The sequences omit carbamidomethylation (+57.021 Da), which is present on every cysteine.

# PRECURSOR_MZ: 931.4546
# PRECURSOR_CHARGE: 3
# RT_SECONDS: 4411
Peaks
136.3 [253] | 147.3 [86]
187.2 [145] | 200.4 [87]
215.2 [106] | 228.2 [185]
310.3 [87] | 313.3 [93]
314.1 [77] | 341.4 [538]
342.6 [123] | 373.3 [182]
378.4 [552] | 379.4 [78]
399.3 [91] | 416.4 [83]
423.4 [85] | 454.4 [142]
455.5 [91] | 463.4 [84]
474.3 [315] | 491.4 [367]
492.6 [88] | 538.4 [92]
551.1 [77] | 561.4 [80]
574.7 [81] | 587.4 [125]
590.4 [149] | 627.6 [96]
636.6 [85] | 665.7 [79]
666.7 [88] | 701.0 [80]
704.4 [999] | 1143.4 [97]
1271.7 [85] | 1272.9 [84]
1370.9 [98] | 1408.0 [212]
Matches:
1) SSLQYSSPAPGGCGDQTLGDLLLTPTR selected as M+1, 0.40
2) SSLQYSSPAPGGCGDQ(deam)TLGDLLLTPTR, 0.15
3) something unlisted, 0.45
A deamidated peptide is hard to tell from a heavier isotope of the unmodified one.
Observed mass: 2791.342 Da (M+1 peak)
Annotation for the first candidate: imm(Y) at 136.3, a2 at 147.3, y3^2 at 187.2, y3 at 373.3, b4-NH3 at 399.3, b4 at 416.4, y4 at 474.3, b11^2 at 538.4, b5-H2O at 561.4, y5 at 587.4

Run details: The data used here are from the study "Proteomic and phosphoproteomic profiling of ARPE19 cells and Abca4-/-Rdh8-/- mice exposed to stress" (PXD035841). The study's record names Homo sapiens and Mus musculus. Protease for the digest: trypsin. Mass spectrometer: Orbitrap Fusion Lumos. Fragmentation method: HCD. Low-resolution MS/MS; allow 0.5 m/z on fragment masses.